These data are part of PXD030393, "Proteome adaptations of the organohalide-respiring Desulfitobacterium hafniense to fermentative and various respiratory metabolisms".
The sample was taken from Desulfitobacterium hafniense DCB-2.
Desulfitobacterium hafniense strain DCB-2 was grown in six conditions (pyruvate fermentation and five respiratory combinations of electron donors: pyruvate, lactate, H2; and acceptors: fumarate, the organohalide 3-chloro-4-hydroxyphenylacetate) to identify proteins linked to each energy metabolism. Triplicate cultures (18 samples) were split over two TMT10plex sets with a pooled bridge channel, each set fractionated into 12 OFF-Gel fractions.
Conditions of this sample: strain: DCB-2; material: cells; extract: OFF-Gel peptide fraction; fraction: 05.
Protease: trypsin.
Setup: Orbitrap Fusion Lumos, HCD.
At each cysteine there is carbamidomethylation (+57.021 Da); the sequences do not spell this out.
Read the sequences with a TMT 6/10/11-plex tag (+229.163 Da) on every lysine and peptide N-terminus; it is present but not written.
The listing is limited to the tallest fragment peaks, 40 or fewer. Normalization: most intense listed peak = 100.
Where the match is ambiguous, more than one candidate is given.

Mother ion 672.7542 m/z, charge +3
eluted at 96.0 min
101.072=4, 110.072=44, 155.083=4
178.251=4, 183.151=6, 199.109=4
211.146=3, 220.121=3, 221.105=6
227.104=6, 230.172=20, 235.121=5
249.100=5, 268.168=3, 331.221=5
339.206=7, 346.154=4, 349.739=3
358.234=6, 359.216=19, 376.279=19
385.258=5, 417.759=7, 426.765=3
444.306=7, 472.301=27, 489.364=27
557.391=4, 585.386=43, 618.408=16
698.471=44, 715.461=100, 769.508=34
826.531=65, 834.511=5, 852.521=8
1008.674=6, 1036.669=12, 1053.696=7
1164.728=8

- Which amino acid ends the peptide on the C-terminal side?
  Lysine, written K.

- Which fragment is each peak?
  376.28 [y(1) +K], 489.36 [y(2) +L], 618.41 [y(3) +E], 715.46 [y(4) +P], 358.23 [y(4)(2+)], 852.52 [y(5) +H], 426.77 [y(5)(2+)], 359.22 [b(1) +E], 472.30 [b(2) +I], 585.39 [b(3) +I], 698.47 [b(4) +L], 769.51 [b(5) +A], 826.53 [b(6) +G], 1036.67 [b(8) +PL], 1164.73 [b(9) +Q], 834.51 [y(5)-18], 417.76 [y(5)-18(2+)], 331.22 [a(1)], 444.31 [a(2)], 557.39 [a(3)], 1008.67 [a(8)], 155.08 [internal-GP], 183.15 [internal-PL-28], 199.11 [internal-PE-28], 211.15 [internal-PL], 227.10 [internal-PE], 235.12 [internal-HP], 268.17 [internal-GPL], 339.21 [internal-PLQ], 101.07 [imm(Q)], 110.07 [imm(H)], 230.17 [whole tag]

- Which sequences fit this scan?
  EIILAGPLQHPELK - confident

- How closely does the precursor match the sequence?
  The m/z should be 672.7468 in theory, so the error is +11.0 ppm.